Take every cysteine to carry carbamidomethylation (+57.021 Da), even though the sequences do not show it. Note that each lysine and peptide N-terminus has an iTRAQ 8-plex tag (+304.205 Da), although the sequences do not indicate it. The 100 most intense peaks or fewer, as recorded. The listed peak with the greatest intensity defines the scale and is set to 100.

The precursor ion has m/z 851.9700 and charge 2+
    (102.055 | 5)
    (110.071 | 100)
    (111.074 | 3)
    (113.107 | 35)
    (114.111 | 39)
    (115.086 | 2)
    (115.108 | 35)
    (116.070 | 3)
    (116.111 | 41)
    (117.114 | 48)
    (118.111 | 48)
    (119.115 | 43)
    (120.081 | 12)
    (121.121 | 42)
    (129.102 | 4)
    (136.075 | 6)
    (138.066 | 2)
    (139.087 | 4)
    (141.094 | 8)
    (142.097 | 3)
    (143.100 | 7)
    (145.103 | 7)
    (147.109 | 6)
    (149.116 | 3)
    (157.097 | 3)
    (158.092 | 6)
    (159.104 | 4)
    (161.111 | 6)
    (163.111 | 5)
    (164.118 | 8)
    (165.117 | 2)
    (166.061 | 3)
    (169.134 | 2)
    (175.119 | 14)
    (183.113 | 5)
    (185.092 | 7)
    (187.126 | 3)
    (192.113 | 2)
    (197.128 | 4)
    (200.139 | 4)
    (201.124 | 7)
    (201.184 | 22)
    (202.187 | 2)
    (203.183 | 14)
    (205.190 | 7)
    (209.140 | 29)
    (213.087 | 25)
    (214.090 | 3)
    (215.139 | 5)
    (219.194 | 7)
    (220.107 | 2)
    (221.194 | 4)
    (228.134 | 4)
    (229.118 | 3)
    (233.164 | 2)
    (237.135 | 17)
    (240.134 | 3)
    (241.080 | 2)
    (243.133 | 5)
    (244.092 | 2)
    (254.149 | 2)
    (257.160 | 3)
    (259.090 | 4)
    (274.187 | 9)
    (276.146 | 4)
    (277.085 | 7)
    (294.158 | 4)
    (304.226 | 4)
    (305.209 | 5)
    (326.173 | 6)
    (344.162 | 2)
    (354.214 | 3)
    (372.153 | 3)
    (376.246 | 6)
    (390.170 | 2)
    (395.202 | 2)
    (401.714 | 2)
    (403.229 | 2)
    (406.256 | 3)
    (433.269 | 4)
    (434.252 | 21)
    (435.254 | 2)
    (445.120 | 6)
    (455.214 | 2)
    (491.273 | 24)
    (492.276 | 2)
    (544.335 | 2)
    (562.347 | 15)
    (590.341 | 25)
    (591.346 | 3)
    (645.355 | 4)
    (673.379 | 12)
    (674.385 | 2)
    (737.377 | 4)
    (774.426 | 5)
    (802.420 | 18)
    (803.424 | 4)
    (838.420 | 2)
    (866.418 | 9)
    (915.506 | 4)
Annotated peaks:
354.214: y3
434.252: b1
491.273: b2
590.341: b3
737.377: b4
866.418: b5
673.379: b4-CH4SO
802.420: b5-CH4SO
915.506: b6-CH4SO
406.256: a1
562.347: a3
838.420: a5
294.158: int GVH
372.153: int M(+15.99)EL-H2O
390.170: int M(+15.99)EL
395.202: int TGVH
102.055: imm(E)
110.071: imm(H)
305.209: cleaved tag
113.107: reporter
114.111: reporter
115.108: reporter
116.111: reporter
117.114: reporter
118.111: reporter
119.115: reporter
121.121: reporter
111.074: imm(H) M+1
435.254: b1 M+1
492.276: b2 M+1
591.346: b3 M+1
674.385: b4-CH4SO M+1
803.424: b5-CH4SO M+1
Putative peptide: EGVM(+15.99)ELLTGVHVV (0.99)
PTMs: oxidation on M4 | Elemental formula: C68[13C]7H127N18[15N]O23S | Monoisotopic mass: 1701.9278 Da | Precursor error: -1.4 ppm | Explained intensity: 61% | Protein match: Probable proline--tRNA ligase, mitochondrial (Pars2, Q5M7W7) | Location: 463-475 | Neutral mass: 1701.925 Da

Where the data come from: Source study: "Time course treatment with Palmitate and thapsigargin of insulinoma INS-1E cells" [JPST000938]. organism=Rattus rattus. Conditions of this sample: material: INS-1E insulinoma cells; strain: INS-1E. Digestion: trypsin. The mass spectrometer used was LTQ Orbitrap Velos, with HCD as the fragmentation method.